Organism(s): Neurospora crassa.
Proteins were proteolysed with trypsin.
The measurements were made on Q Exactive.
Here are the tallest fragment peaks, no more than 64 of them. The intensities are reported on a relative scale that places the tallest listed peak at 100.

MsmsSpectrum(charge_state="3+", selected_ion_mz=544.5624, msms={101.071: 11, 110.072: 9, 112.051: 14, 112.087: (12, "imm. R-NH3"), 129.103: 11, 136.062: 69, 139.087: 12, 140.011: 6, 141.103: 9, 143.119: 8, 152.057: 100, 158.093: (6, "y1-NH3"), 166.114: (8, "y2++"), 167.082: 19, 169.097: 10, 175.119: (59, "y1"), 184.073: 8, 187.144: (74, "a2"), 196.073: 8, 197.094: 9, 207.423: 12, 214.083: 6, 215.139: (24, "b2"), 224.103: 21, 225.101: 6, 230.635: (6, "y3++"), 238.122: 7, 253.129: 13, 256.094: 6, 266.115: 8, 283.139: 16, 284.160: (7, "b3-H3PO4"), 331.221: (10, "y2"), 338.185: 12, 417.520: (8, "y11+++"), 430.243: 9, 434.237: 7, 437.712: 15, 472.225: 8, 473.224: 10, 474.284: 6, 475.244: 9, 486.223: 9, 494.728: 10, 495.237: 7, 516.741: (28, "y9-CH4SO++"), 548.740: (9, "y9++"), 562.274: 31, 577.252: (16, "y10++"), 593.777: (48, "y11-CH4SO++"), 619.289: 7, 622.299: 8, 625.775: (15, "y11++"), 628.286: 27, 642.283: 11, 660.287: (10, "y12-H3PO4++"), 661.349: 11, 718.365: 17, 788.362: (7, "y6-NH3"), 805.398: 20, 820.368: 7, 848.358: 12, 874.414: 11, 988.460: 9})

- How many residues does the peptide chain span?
  14 amino acid residues.

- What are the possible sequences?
  TLS[+79.9663]PGSGM[+15.9949]SEEERR
How sure: very strong, 99%